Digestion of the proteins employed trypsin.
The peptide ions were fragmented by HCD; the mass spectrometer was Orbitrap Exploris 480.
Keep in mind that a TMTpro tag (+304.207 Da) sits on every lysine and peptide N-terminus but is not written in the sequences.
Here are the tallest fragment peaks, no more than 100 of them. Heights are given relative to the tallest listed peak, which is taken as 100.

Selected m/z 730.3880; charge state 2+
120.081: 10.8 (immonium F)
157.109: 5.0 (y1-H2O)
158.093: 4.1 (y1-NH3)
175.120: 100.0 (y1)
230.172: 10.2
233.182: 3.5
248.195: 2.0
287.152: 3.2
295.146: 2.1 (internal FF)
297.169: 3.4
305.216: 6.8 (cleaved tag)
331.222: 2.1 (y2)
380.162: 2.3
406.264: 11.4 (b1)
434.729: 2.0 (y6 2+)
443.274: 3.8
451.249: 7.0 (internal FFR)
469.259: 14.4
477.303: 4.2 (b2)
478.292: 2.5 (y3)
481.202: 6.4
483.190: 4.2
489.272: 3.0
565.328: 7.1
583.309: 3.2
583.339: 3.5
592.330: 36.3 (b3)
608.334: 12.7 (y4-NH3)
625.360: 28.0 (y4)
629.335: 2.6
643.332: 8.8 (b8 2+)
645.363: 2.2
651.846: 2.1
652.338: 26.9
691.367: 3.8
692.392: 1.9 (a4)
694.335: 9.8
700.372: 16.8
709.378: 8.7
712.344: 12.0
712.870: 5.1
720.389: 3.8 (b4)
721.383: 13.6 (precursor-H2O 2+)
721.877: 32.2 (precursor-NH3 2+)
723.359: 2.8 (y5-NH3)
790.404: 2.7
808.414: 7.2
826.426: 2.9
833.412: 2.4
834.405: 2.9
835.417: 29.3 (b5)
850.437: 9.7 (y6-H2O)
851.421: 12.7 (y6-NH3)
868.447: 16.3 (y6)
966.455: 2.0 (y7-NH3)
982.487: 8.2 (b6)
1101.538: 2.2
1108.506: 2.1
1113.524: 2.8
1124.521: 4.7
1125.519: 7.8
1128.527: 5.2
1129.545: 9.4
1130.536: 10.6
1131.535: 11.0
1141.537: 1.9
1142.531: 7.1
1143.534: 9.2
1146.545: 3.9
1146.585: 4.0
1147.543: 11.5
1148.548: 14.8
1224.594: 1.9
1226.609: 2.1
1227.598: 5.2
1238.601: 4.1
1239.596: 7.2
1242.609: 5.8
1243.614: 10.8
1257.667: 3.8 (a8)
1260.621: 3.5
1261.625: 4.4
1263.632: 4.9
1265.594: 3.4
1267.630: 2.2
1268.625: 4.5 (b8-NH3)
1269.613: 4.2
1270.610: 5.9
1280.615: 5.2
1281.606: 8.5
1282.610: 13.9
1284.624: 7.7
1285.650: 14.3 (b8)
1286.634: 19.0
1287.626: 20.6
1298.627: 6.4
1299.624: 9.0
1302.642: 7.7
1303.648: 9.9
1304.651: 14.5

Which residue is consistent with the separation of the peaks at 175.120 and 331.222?
The gap is 156.102, which matches arginine (R), residue mass 156.101.

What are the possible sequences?
TADQDFFRR (almost certain)

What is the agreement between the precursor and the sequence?
The expected m/z is 730.3843, making the error +5.1 ppm.

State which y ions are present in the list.
y1, y2, y3, y4 and y6.

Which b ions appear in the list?
b1, b2, b3, b4, b5, b6 and b8.

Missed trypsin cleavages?
Yes: after R8 (1 in all).